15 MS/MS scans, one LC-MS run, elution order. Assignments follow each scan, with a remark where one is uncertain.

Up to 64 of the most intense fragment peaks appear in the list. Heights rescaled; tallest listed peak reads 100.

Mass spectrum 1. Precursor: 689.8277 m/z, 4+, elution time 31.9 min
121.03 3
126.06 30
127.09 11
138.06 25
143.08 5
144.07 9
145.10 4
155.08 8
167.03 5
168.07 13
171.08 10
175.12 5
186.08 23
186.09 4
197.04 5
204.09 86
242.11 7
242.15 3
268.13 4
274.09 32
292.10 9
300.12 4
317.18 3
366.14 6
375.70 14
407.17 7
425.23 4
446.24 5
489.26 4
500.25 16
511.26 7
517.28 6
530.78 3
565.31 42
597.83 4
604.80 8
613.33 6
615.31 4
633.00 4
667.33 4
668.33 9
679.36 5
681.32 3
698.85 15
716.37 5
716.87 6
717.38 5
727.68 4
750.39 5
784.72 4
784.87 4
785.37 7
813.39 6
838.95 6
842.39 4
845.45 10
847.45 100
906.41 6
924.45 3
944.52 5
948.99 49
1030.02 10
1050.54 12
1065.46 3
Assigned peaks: [(175.12, "y1"), (446.24, "y4"), (517.28, "y5"), (717.38, "y7"), (845.45, "y9"), (944.52, "y10"), (597.83, "y12++"), (500.25, "b4"), (613.33, "b5"), (750.39, "b6"), (375.70, "b6++"), (425.23, "b7++"), (489.26, "b9++"), (242.11, "b4-NH3++"), (530.78, "b10-H2O++"), (138.06, "HexNAc fragment"), (144.07, "HexNAc fragment"), (168.07, "HexNAc-2H2O"), (186.08, "HexNAc-H2O"), (204.09, "HexNAc"), (274.09, "NeuAc-H2O"), (292.10, "NeuAc"), (366.14, "HexHexNAc"), (565.31, "Y0+++"), (633.00, "Y1+++"), (847.45, "Y0++"), (948.99, "Y1++")]
Ranked matches:
1. RVEDLHVGATVAPSSR with O-linked sugar of composition HexNAc3Hex1NeuAc1 (+1062.386 Da); the site is not settled [fairly confident]

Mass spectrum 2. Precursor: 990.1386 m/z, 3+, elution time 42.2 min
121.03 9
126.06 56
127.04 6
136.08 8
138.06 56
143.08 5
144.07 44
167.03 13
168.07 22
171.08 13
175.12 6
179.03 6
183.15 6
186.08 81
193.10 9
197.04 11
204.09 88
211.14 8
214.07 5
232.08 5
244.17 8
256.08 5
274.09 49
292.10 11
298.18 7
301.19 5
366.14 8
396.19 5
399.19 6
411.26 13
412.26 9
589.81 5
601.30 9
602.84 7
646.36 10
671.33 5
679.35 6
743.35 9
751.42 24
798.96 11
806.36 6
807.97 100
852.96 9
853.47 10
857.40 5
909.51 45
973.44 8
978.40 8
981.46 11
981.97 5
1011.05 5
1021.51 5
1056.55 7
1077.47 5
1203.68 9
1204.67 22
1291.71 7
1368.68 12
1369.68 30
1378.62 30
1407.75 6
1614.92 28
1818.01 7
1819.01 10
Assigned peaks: [(244.17, "y2"), (412.26, "y4"), (1204.67, "y11"), (602.84, "y11++"), (1291.71, "y12"), (646.36, "y12++"), (751.42, "y14++"), (211.14, "b2"), (411.26, "b4"), (1203.68, "b11"), (298.18, "y3-NH3"), (183.15, "a2"), (138.06, "HexNAc fragment"), (144.07, "HexNAc fragment"), (168.07, "HexNAc-2H2O"), (186.08, "HexNAc-H2O"), (204.09, "HexNAc"), (274.09, "NeuAc-H2O"), (292.10, "NeuAc"), (366.14, "HexHexNAc"), (807.97, "Y0++"), (909.51, "Y1++"), (1614.92, "Y0"), (1818.01, "Y1"), (1819.01, "Y1 isotope")]
Ranked matches:
1. IPLSPEVTHTKPAPK plus O-linked sugar of composition HexNAc3Hex1NeuAc2 (+1353.482 Da), site not determined [fairly confident]

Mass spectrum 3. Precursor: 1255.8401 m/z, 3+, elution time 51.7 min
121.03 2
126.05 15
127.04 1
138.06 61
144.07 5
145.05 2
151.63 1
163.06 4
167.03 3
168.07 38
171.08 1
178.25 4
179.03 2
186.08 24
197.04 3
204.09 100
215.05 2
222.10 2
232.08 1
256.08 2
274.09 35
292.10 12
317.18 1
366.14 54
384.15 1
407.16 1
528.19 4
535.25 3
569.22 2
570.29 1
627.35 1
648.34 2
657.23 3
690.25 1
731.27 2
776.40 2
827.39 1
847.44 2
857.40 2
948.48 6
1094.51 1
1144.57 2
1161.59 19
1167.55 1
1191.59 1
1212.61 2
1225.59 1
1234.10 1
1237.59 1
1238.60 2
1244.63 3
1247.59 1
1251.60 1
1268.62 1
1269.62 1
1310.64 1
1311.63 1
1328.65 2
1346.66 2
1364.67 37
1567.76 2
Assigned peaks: [(535.25, "y4"), (648.34, "y5"), (776.40, "y6"), (847.44, "y7"), (948.48, "y8"), (627.35, "b6"), (138.06, "HexNAc fragment"), (144.07, "HexNAc fragment"), (168.07, "HexNAc-2H2O"), (186.08, "HexNAc-H2O"), (204.09, "HexNAc"), (274.09, "NeuAc-H2O"), (292.10, "NeuAc"), (366.14, "HexHexNAc"), (528.19, "Hex2HexNAc"), (657.23, "HexHexNAcNeuAc"), (1161.59, "Y0"), (1364.67, "Y1"), (1567.76, "Y2")]
Ranked matches:
1. N[Glycan:HexNAc5Hex8NeuAc1]VTAQIC[Carbamidomethyl]IDK as its M+1 isotope [fairly confident]
Chemical formula: C147H246N20O90S
Monoisotopic mass: 3763.5008 Da
Explained intensity: 83%
Bonds covered: 5 of 9
Protein's organism: Homo sapiens

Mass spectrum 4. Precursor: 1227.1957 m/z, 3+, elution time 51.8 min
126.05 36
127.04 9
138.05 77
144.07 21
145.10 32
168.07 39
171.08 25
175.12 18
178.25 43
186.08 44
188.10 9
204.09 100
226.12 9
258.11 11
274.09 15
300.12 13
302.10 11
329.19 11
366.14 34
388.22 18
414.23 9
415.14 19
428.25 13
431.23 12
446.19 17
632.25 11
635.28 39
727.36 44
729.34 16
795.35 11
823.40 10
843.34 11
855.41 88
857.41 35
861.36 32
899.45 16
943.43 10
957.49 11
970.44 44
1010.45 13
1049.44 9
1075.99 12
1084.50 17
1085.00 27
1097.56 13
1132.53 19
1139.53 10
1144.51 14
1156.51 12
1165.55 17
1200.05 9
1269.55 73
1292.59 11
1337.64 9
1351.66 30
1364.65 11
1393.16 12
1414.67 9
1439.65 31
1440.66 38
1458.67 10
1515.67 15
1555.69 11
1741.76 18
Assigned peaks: nothing assigned
Ranked matches: no peptide assigned

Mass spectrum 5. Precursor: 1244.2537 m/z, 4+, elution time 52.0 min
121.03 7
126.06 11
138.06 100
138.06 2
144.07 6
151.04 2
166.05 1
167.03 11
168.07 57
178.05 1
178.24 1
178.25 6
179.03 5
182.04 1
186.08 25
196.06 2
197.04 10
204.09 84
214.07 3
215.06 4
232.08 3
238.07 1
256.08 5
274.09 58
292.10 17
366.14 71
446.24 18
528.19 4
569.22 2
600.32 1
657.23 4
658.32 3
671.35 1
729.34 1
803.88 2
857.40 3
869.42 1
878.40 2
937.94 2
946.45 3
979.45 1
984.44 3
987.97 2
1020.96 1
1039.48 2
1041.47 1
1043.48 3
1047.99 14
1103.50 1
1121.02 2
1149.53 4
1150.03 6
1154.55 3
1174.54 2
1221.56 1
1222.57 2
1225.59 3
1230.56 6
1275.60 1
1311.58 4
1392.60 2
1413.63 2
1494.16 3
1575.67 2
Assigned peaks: [(446.24, "y4"), (658.32, "y6"), (878.40, "y8"), (979.45, "y9"), (1221.56, "y11"), (600.32, "b5"), (671.35, "b6"), (138.06, "HexNAc fragment"), (144.07, "HexNAc fragment"), (168.07, "HexNAc-2H2O"), (186.08, "HexNAc-H2O"), (204.09, "HexNAc"), (274.09, "NeuAc-H2O"), (292.10, "NeuAc"), (366.14, "HexHexNAc"), (528.19, "Hex2HexNAc"), (657.23, "HexHexNAcNeuAc"), (946.45, "Y0++"), (1047.99, "Y1++"), (1121.02, "Y1+Fuc++"), (1149.53, "Y2++"), (1222.57, "Y2+Fuc++"), (1230.56, "Y3++"), (1311.58, "Y4++"), (1392.60, "Y5++"), (1150.03, "Y2++ isotope")]
Ranked matches:
1. TVYVHAN[Glycan:HexNAc6Hex7Fuc1NeuAc2]QTGYPDPSSR as its M+1 isotope [fairly confident]
Chemical formula: C200H314N32O113
Monoisotopic mass: 4971.9808 Da
Explained intensity: 81%
Bonds covered: 6 of 16
Protein's organism: Homo sapiens

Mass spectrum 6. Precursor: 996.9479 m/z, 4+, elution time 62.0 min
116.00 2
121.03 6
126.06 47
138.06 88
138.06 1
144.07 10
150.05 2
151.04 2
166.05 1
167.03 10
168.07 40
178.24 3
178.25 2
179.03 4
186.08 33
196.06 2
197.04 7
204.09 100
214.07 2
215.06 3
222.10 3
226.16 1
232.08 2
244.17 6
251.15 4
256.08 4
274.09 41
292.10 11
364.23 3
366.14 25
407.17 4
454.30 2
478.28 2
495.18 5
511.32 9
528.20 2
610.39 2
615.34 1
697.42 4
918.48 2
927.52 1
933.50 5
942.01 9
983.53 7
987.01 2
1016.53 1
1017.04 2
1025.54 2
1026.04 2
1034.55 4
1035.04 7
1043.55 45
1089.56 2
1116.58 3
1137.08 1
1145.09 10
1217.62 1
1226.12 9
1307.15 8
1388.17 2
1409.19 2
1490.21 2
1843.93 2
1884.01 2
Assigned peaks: [(244.17, "y2"), (454.30, "y4"), (511.32, "y5"), (610.39, "y6"), (697.42, "y7"), (927.52, "y9"), (251.15, "b2"), (364.23, "b3"), (478.28, "b4"), (615.34, "b5"), (226.16, "y2-H2O"), (138.06, "HexNAc fragment"), (144.07, "HexNAc fragment"), (168.07, "HexNAc-2H2O"), (186.08, "HexNAc-H2O"), (204.09, "HexNAc"), (274.09, "NeuAc-H2O"), (292.10, "NeuAc"), (366.14, "HexHexNAc"), (528.20, "Hex2HexNAc"), (942.01, "Y0++"), (1043.55, "Y1++"), (1116.58, "Y1+Fuc++"), (1145.09, "Y2++"), (1226.12, "Y3++"), (1307.15, "Y4++"), (1388.17, "Y5++")]
Ranked matches:
1. LHINHNN[Glycan:HexNAc5Hex4Fuc1NeuAc1]LTESVGPLPK as its M+1 isotope [fairly confident]
Chemical formula: C164H267N31O82
Monoisotopic mass: 3982.7676 Da
Explained intensity: 75%
Bonds covered: 10 of 16
Protein's organism: Homo sapiens

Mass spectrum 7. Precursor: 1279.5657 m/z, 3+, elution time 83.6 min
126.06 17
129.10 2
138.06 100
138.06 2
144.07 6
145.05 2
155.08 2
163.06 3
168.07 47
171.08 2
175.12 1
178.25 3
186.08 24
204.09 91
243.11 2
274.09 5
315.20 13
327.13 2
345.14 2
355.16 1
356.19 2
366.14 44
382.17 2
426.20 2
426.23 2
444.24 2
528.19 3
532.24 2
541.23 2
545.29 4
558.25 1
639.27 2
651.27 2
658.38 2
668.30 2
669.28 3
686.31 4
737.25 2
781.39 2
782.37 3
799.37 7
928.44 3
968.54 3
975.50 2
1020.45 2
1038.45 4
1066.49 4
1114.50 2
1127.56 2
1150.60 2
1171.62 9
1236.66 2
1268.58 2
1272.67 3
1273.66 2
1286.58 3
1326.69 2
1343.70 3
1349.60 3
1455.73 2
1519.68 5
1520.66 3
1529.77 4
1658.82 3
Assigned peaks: nothing assigned
Ranked matches: no confident match

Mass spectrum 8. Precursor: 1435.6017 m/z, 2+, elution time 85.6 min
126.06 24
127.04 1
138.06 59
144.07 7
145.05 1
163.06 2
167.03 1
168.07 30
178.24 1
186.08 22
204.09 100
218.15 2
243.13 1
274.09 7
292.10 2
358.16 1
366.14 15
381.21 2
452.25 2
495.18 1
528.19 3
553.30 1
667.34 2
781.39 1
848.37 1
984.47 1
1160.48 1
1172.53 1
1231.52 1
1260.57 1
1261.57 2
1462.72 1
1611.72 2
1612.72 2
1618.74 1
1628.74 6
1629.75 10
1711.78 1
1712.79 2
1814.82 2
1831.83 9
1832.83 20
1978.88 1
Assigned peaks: [(218.15, "y2"), (381.21, "y3"), (452.25, "y4"), (553.30, "y5"), (667.34, "y6"), (781.39, "y7"), (1172.53, "y10"), (848.37, "b7"), (1160.48, "b10-NH3"), (138.06, "HexNAc fragment"), (144.07, "HexNAc fragment"), (168.07, "HexNAc-2H2O"), (186.08, "HexNAc-H2O"), (204.09, "HexNAc"), (366.14, "HexHexNAc"), (528.19, "Hex2HexNAc"), (1628.74, "Y0"), (1831.83, "Y1"), (243.13, "int(LE)"), (358.16, "int(DLE)"), (1629.75, "Y0 isotope"), (1832.83, "Y1 isotope")]
Ranked matches:
1. VDLEDFENNTAYAK with an N-glycan of about 1241 Da, composition not settled [fairly confident]

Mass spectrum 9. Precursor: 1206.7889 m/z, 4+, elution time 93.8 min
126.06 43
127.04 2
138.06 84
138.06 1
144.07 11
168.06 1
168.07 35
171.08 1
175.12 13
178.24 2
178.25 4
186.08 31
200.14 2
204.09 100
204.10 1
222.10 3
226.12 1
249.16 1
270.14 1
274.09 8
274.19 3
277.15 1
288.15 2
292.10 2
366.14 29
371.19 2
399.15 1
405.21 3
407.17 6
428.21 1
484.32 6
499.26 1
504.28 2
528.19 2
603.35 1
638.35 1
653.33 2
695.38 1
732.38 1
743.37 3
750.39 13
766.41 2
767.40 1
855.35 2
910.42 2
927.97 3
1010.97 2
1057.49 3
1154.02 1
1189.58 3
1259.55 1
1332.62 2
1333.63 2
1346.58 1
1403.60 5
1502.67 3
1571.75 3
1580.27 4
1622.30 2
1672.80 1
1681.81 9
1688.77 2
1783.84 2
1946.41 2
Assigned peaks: [(499.26, "y4"), (653.33, "y6"), (750.39, "y7"), (910.42, "y8"), (1057.49, "y9"), (1259.55, "y11"), (1346.58, "y12"), (1403.60, "y13"), (1502.67, "y14"), (1688.77, "y16"), (277.15, "b2"), (405.21, "b3"), (504.28, "b4"), (603.35, "b5"), (766.41, "b6"), (732.38, "y7-H2O"), (1783.84, "y17-H2O"), (249.16, "a2"), (138.06, "HexNAc fragment"), (144.07, "HexNAc fragment"), (168.07, "HexNAc-2H2O"), (186.08, "HexNAc-H2O"), (204.09, "HexNAc"), (366.14, "HexHexNAc"), (528.19, "Hex2HexNAc"), (1580.27, "Y0++"), (1681.81, "Y1++")]
Ranked matches:
1. YIQVVYLHNNNISVVGSSDFC[Carbamidomethyl]PPGHNTK plus an N-glycan near 1664 Da; its composition is open, taking the precursor as the M+1 isotope peak [fairly confident]

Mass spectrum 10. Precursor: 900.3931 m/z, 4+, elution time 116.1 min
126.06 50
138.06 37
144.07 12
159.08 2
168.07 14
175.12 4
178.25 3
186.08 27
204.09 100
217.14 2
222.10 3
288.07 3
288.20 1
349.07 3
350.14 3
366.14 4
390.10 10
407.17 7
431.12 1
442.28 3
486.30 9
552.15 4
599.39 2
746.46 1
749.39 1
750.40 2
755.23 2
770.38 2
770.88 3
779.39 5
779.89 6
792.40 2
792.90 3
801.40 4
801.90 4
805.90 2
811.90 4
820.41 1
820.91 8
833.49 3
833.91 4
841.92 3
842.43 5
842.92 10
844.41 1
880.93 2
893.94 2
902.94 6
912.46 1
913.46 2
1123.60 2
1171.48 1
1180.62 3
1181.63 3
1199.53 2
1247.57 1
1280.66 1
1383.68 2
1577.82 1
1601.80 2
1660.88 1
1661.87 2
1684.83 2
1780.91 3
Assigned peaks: nothing assigned
Ranked matches: unknown

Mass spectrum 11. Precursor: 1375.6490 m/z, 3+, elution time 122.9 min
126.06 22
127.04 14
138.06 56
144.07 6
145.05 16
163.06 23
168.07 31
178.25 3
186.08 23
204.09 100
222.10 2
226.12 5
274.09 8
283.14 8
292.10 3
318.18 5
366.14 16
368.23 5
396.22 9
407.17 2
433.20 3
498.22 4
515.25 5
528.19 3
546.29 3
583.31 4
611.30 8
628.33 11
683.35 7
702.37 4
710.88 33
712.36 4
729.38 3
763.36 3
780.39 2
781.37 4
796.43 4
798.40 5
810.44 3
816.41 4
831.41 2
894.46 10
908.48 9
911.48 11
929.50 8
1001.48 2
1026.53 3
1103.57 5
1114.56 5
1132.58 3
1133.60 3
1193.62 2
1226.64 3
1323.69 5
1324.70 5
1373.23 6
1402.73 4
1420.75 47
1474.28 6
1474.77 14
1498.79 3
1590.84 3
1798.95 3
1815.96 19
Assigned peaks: nothing assigned
Ranked matches: no confident match

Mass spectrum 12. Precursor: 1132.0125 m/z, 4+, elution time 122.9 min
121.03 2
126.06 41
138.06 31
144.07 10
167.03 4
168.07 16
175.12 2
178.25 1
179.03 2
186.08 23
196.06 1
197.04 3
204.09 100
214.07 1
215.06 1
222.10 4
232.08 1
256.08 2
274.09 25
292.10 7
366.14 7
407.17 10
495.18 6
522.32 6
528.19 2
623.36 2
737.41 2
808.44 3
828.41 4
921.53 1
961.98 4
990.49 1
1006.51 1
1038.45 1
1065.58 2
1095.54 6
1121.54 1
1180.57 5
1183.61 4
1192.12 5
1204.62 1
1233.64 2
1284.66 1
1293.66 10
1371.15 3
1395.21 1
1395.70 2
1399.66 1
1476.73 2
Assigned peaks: [(175.12, "y1"), (522.32, "y4"), (623.36, "y5"), (737.41, "y6"), (808.44, "y7"), (921.53, "y8"), (1065.58, "y10"), (1204.62, "b12"), (138.06, "HexNAc fragment"), (144.07, "HexNAc fragment"), (168.07, "HexNAc-2H2O"), (186.08, "HexNAc-H2O"), (204.09, "HexNAc"), (274.09, "NeuAc-H2O"), (292.10, "NeuAc"), (366.14, "HexHexNAc"), (528.19, "Hex2HexNAc"), (1192.12, "Y0++"), (1293.66, "Y1++"), (1395.21, "Y2++"), (1395.70, "Y2++ isotope")]
Ranked matches:
1. LGLSFNSISAVDNGSLANTPHLR with an N-glycan of about 2142 Da, composition not settled [fairly confident]

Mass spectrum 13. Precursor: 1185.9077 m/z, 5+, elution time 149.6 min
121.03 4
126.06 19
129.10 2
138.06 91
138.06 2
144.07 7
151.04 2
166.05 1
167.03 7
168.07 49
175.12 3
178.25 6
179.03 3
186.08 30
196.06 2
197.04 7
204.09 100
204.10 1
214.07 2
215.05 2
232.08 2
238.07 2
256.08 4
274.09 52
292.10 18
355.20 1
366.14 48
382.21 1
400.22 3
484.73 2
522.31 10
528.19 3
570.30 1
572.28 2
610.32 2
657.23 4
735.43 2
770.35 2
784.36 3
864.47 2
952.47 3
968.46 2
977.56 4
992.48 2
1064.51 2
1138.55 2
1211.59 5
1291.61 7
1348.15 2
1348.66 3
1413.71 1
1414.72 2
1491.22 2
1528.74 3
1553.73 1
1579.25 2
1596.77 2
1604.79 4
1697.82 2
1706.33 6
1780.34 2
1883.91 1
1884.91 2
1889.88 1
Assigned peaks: [(175.12, "y1"), (522.31, "y4"), (735.43, "y6"), (864.47, "y7"), (977.56, "y8"), (1413.71, "y12"), (1528.74, "y13"), (1883.91, "y16"), (1211.59, "y21++"), (1291.61, "y22++"), (1348.15, "y23++"), (1491.22, "y26++"), (610.32, "b6-NH3"), (770.35, "b7-NH3"), (138.06, "HexNAc fragment"), (144.07, "HexNAc fragment"), (168.07, "HexNAc-2H2O"), (186.08, "HexNAc-H2O"), (204.09, "HexNAc"), (274.09, "NeuAc-H2O"), (292.10, "NeuAc"), (366.14, "HexHexNAc"), (528.19, "Hex2HexNAc"), (657.23, "HexHexNAcNeuAc"), (1604.79, "Y0++"), (1706.33, "Y1++"), (400.22, "int(GTQI)"), (1348.66, "y23++ isotope"), (1414.72, "y12 isotope"), (1884.91, "y16 isotope")]
Ranked matches:
1. INGTQIC[Carbamidomethyl]PNDLVAFHDFSSDLENVPHLR carrying about 2717 Da of N-glycan of unsettled composition [fairly confident]

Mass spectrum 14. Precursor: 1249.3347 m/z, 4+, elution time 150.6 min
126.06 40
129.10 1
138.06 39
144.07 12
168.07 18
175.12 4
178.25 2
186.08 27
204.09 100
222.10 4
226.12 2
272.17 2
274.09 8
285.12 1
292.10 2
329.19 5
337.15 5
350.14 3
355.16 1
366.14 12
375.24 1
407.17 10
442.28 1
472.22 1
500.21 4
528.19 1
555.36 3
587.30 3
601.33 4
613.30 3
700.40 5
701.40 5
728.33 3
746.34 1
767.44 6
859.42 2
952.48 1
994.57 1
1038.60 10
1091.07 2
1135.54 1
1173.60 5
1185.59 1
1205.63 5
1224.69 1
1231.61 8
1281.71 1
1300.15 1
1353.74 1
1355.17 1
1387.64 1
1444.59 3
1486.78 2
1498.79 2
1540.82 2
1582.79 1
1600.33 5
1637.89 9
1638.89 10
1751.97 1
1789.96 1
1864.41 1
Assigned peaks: nothing assigned
Ranked matches: no confident match

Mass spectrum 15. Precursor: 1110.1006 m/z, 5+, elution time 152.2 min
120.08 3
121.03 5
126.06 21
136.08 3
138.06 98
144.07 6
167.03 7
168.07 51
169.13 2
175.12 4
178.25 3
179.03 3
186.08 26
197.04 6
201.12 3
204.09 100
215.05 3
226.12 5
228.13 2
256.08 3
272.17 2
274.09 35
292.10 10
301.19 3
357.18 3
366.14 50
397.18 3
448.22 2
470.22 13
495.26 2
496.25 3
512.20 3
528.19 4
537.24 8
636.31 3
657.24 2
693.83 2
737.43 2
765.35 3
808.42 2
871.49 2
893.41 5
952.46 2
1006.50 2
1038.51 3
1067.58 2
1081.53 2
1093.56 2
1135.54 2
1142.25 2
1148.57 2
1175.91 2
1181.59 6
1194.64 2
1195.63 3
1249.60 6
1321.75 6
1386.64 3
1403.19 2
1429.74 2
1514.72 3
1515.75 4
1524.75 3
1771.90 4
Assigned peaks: nothing assigned
Ranked matches: no reliable match

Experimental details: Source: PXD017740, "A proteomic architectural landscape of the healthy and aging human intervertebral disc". The sample was prepared from Homo sapiens. The sample was digested using trypsin. These are HCD spectra acquired on Orbitrap Fusion Lumos.